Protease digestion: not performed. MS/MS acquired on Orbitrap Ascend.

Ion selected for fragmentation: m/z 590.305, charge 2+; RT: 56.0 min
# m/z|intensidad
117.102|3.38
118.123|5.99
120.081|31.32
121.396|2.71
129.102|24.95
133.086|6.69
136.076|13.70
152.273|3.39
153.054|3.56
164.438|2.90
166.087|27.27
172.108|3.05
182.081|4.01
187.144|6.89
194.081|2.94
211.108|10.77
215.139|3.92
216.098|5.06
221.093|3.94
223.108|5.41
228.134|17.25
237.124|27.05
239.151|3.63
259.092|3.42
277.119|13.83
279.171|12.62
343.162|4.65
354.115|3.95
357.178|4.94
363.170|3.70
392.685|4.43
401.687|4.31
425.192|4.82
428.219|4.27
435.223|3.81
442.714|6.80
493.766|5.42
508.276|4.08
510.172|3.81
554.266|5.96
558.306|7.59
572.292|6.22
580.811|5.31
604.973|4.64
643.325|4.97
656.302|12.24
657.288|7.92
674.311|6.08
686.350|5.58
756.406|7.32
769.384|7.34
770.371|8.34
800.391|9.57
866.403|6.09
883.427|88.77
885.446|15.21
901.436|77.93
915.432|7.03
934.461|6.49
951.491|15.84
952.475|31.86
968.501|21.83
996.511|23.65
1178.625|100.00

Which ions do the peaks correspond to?
166.087: y1
279.171: y2
952.475: y8
228.134: b2
343.162: b3
686.350: b6
800.391: b7
901.436: b8
934.461: y8-H2O
211.108: b2-NH3
883.427: b8-H2O
442.714: b8-NH3++
996.511: b9-H2O
187.144: internal TL-CO
215.139: internal TL
216.098: internal NT
120.081: imm F

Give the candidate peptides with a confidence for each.
1) VQDKNTNTLF	0.99

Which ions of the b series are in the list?
b2, b3, b6, b7 and b8.

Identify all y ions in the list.
y1, y2 and y8.

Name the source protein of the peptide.
DNA-binding protein SATB1 (SATB1, Q01826), residues 732 to 741.